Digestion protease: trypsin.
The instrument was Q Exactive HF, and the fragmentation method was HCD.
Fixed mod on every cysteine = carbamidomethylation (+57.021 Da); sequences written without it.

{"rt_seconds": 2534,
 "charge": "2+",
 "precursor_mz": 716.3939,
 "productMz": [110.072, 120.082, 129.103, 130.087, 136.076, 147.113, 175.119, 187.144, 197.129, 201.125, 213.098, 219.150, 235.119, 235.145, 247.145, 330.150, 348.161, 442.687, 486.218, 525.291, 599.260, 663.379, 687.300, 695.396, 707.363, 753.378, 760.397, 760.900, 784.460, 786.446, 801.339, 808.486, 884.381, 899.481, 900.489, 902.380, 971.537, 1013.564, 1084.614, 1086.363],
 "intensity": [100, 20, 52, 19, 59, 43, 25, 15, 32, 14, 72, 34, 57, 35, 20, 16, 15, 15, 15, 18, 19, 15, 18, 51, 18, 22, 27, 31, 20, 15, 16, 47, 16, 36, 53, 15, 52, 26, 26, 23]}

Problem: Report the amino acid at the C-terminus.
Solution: It is arginine (R).

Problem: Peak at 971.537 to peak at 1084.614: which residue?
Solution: The residue mass of leucine or isoleucine (L/I) is 113.084, which matches the gap of 113.077.

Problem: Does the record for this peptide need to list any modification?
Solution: Yes, list oxidation on M3.

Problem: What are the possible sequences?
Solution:
* VTM(ox)LYLGLHNVR (confident)

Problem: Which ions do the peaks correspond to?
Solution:
- imm H, 110.072
- imm Y, 136.076
- y8, 971.537
- y6, 695.396
- y7, 808.486
- y9, 1084.614
- y1, 175.119
- y4, 525.291
- b3-H2O, 330.150
- b3, 348.161
- b2, 201.125

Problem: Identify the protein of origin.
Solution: Aspartate--tRNA ligase, cytoplasmic (dars1, A0AUR8), residues 506 to 517.

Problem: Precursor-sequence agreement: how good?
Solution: Theoretical m/z = 716.3925, thus error = +2.0 ppm.